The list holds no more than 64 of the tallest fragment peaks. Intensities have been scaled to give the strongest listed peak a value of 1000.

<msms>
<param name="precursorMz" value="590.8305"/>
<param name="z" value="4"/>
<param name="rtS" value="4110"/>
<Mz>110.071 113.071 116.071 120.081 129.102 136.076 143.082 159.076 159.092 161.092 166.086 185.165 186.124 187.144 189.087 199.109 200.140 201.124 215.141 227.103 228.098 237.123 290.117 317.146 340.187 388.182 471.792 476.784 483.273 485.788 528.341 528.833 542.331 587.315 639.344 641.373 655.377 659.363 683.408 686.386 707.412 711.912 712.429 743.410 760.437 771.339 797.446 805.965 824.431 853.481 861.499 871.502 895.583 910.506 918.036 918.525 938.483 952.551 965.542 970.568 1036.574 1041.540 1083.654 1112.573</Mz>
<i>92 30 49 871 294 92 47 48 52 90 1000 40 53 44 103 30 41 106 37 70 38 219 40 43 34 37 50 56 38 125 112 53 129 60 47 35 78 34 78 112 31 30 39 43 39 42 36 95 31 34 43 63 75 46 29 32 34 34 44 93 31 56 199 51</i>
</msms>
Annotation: 166.086: y1, 237.123: y2, 824.431: y8, 938.483: y9, 189.087: b2, 317.146: b4, 388.182: b5, 587.315: b7, 686.386: b8, 743.410: b9, 871.502: b10, 970.568: b11, 485.788: b11^2, 1083.654: b12, 542.331: b12^2, 655.377: b14^2, 711.912: b15^2, 797.446: b17^2, 861.499: b18^2, 918.036: b19^2, 228.098: b3-18, 853.481: b10-18, 952.551: b11-18, 476.784: b11-18^2, 760.437: b16-17^2, 161.092: a2, 143.082: AA internal, 159.076: TG internal, 186.124: GK internal, 187.144: LT-28 internal, 199.109: PE-28 internal, 200.140: AK internal, 215.141: LT internal, 227.103: PE internal, 290.117: TGM internal, 340.187: IPE internal, 639.344: PELNGK internal, 120.081: F immonium
What it could be:
- STGAAKAVGKVIPELNGKLTGMAF, 50%
- STGAAKAVGKVLPELNGKLTGMAF, 50%
Neutral mass: 2359.293 Da

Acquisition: Species listed for the study: Escherichia coli and Homo sapiens. Experimental condition: strain: A549; material: cells. The peptides under study were measured in the absence of a protease digestion step. Which instrument and fragmentation? Orbitrap Exploris 480 and HCD.